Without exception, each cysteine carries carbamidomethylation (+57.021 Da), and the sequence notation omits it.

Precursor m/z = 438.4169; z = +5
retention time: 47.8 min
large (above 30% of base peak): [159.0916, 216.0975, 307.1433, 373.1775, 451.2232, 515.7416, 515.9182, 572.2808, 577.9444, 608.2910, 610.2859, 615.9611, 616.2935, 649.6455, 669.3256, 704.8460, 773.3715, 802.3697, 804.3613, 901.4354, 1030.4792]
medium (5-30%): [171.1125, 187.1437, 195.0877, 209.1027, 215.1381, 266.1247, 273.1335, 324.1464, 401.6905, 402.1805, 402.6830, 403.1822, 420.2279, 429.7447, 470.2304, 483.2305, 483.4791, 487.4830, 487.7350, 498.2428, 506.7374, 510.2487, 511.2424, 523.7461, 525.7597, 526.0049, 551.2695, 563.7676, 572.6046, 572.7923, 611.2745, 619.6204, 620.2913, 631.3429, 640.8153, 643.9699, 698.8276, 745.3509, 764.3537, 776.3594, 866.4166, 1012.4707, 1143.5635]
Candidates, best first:
1) AGLTNWHAGHIEVGHGMICK	almost certain, 99%
Mods: only the fixed ones; Monoisotopic mass: 2187.0466 Da; Share of listed intensity explained: 73%; Backbone bonds with an ion: 16 of 19; Species: Mus musculus; Measured neutral mass: 2187.048 Da; Order not fixed by the main ion series: A1-L3, C19-K20
Annotation: 159.09 immonium W, 171.11 internal GL, 187.14 internal LT-CO, 195.09 internal GH, 209.10 internal HA, 215.14 internal LT, 216.10 internal TN, 266.12 internal HAG, 307.14 y2, 324.15 internal WH, 373.18 y6++, 401.69 y7++, 403.18 internal HAGH, 420.23 y3, 451.22 y8++, 470.23 y13+++, 506.74 y9-H2O++, 515.74 y9++, 515.92 y14+++, 551.27 y4, 563.77 y10-NH3++, 572.28 y10++, 577.94 y15+++, 608.29 y5, 615.96 y16+++, 616.29 y16+++ isotope, 640.82 y11++, 649.65 y17+++, 669.33 y12++, 704.85 y13++, 745.35 y6, 773.37 y14++, 802.37 y7, 866.42 y15++, 901.44 y8, 1012.47 y9-H2O, 1030.48 y9, 1143.56 y10

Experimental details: Sample organism: Mus musculus. Recorded for this sample: material: tibialis anterior muscle (pooled); extract: diGly (K-ε-GG) ubiquitin remnant peptide enrichment. Digestion was done with trypsin. Fragmentation by HCD; spectra measured on Orbitrap Fusion Lumos.